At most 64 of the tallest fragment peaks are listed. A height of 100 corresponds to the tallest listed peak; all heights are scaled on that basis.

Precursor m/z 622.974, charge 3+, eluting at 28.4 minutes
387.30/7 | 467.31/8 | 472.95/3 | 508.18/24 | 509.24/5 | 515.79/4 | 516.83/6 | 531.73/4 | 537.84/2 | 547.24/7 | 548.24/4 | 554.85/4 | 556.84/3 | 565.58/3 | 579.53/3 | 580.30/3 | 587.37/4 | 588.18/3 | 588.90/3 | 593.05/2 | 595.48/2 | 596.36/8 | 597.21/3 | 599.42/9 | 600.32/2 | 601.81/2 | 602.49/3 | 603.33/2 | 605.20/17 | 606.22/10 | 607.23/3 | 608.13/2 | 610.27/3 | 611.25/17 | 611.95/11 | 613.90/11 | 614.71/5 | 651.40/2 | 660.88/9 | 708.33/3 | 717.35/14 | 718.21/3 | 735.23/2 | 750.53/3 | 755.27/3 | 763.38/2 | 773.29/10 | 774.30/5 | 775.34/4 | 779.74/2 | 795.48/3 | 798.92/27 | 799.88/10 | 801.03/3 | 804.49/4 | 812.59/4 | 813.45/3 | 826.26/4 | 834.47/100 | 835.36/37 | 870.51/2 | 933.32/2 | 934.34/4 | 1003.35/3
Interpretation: AKAYLEEEC(+57.02)PEMLKR (0.99)
Mods: carbamidomethylation on C9
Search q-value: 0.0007
Organism: Mus musculus
Peak assignments: y9^2 or b10^2 (596.36), y14^3 (599.42), y10^2 or b11^2 (660.88), y11^2 or b12-18^2 (717.35), y6 (773.29), y6 iso1 (774.30), y12^2 (798.92), y13^2 (834.47), y7 (933.32), b8 (934.34)

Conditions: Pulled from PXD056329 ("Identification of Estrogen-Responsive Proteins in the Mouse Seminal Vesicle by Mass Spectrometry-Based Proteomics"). The origin of the sample is Mus musculus. Experimental condition: strain: CD-1; material: seminal vesicle; health: orchidectomized; treatment: vehicle (corn oil); time: 5 days daily injection, 24 h after last dose. Cleavage enzyme: trypsin. Mass spectrometer: LTQ Orbitrap Velos. MS2 resolution: low (0.5 m/z tolerance).